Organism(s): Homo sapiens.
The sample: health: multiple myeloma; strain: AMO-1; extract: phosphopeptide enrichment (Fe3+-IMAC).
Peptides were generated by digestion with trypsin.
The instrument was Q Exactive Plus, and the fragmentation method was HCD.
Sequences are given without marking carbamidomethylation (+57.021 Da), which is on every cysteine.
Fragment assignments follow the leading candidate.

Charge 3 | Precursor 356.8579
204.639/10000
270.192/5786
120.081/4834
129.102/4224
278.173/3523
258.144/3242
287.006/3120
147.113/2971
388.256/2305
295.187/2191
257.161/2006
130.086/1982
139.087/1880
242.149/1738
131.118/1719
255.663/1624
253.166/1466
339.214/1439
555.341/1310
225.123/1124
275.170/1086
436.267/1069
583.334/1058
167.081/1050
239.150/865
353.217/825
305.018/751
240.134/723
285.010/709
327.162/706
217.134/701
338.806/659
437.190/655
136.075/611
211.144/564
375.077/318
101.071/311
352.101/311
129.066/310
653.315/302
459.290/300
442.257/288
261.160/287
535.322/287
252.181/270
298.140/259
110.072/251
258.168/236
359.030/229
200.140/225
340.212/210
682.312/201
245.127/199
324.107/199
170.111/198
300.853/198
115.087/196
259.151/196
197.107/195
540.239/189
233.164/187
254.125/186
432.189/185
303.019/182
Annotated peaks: 147.11 y1 | 275.17 y2 | 388.26 y3 | 535.32 y4 | 270.19 b2 | 437.19 b3 | 129.10 y1-H2O | 130.09 y1-NH3 | 257.16 y2-H2O | 258.14 y2-NH3 | 252.18 b2-H2O | 253.17 b2-NH3 | 339.21 b3-H3PO4 | 170.11 b3-H3PO4++ | 436.27 b4-H3PO4 | 583.33 b5-H3PO4 | 101.07 imm(Q) | 120.08 imm(F)
Ranked matches: {"LRS[Phospho]PFLQK": "near certain"}
Mods: phosphorylation on S3
Calculated monoisotopic mass: 1067.5529 Da
Error: -0.9 ppm
Share of listed intensity explained: 45%
Cleavages seen: 6 of 7
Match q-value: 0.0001
Protein: Drebrin-like protein (DBNL, Q9UJU6)
Precursor neutral mass: 1067.552 Da
Residues the ladder does not order: L1-R2